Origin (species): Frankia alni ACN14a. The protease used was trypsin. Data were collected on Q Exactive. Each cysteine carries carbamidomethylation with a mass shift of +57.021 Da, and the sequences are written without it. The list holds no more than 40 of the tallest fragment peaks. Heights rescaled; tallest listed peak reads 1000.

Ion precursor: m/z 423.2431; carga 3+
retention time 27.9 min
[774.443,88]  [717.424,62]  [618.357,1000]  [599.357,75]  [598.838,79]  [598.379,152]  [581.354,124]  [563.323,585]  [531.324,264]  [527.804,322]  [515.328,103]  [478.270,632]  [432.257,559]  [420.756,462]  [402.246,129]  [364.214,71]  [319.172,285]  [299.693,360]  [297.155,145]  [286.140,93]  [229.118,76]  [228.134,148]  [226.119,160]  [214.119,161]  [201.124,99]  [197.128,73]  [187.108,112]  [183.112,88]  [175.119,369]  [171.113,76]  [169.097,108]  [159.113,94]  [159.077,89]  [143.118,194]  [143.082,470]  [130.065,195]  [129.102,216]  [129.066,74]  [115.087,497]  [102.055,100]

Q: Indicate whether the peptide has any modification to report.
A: No, none.

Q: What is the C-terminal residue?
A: That is arginine (R).

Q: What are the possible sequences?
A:
1. AAAVDLEPAVRR	99%

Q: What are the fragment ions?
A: 102.055 immonium E | 115.087 a2+ | 143.082 b2+ | 143.118 int. AV-CO | 169.097 int. PA | 171.113 int. AV | 175.119 y1+ | 201.124 int. DL-CO | 214.119 b3+ | 229.118 int. DL | 286.140 int. AVD | 299.693 y5++ | 364.214 y6++ | 420.756 y7++ | 478.270 y8++ | 527.804 y9++ | 563.323 y10++ | 581.354 y5-NH3+ | 598.379 y5+ | 598.838 y11++